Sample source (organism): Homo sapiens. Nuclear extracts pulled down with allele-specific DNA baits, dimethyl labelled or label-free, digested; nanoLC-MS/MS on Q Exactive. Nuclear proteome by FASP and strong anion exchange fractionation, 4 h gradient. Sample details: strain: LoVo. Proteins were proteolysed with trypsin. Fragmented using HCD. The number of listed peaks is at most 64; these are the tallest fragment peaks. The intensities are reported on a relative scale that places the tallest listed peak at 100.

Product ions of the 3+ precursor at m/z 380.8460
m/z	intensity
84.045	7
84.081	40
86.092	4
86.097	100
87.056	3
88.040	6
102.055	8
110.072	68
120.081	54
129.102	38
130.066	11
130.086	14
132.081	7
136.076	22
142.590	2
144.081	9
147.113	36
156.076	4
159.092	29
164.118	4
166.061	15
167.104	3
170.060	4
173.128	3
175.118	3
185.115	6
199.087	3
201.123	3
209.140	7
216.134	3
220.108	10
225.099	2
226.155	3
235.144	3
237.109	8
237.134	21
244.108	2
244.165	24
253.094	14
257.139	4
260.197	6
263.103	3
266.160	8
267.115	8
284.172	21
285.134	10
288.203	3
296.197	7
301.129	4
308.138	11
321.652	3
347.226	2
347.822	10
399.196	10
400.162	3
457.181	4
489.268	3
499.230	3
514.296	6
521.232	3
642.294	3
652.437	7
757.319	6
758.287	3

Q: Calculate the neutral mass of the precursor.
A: 1139.516 Da [(m/z − 1.00728) × 3].

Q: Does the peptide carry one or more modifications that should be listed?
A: No, nothing to report.

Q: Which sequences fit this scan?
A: VHFDGWDHK
Reliability: very strong

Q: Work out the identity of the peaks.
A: 84.08 -> imm. K-NH3; 88.04 -> imm. D; 110.07 -> imm. H; 120.08 -> imm. F; 129.10 -> y1-H2O; 130.09 -> y1-NH3; 142.59 -> y2++; 147.11 -> y1; 159.09 -> imm. W; 209.14 -> a2; 237.13 -> b2; 266.16 -> y2-H2O; 284.17 -> y2; 321.65 -> y5++; 347.82 -> y8+++; 399.20 -> y3; 400.16 -> int. HFD; 457.18 -> int. HFDG; 499.23 -> b4; 521.23 -> y8++; 642.29 -> y5; 757.32 -> y6